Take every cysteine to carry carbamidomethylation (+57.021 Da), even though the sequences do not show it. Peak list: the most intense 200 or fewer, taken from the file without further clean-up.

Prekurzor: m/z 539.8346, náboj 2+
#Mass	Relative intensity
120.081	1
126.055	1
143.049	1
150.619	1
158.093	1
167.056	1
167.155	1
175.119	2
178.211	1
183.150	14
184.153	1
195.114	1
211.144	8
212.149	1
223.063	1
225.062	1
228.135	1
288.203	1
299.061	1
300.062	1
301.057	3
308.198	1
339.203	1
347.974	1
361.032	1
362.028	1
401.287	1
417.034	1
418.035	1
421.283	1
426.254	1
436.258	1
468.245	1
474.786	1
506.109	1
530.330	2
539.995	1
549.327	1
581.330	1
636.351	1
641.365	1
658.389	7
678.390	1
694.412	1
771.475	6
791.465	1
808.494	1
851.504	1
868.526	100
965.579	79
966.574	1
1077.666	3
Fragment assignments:
y1 +R	175.119
y2 +L	288.203
y3 +L	401.287
y4 +E	530.330
y5 +Q	658.389
y6 +L	771.475
y7 +P	868.526
y8 +P	965.579
b2 +LP	211.144
b3 +P	308.198
b4 +L	421.283
b6 +QE	678.390
b7 +L	791.465
y1-NH3	158.093
y5-NH3	641.365
y7-NH3	851.504
y7-NH3²⁺	426.254
a2	183.150
int PP	195.114
int PLQ	339.203
int PPLQ	436.258
int PLQE	468.245
int PLQEL	581.330
int PLQELL	694.412
a2 13C	184.153
b2 13C	212.149
y8 13C	966.574
Candidates, best first:
1) LPPLQELLR, probability 99%
Theoretical neutral mass: 1077.6546 Da
Explained intensity: 94%
Order not fixed by the main ion series: none

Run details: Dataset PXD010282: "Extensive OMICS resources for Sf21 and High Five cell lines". The study covers Spodoptera frugiperda and Trichoplusia ni. Sample details: strain: High Five; material: cells; extract: tryptic peptides, high pH reversed-phase prefractionated; method: MaxQuant Andromeda peak list, HCD FTMS. Protein digestion was performed with trypsin. Peaks come from MaxQuant's processed lists, in which most multiply charged fragments are given as 1+.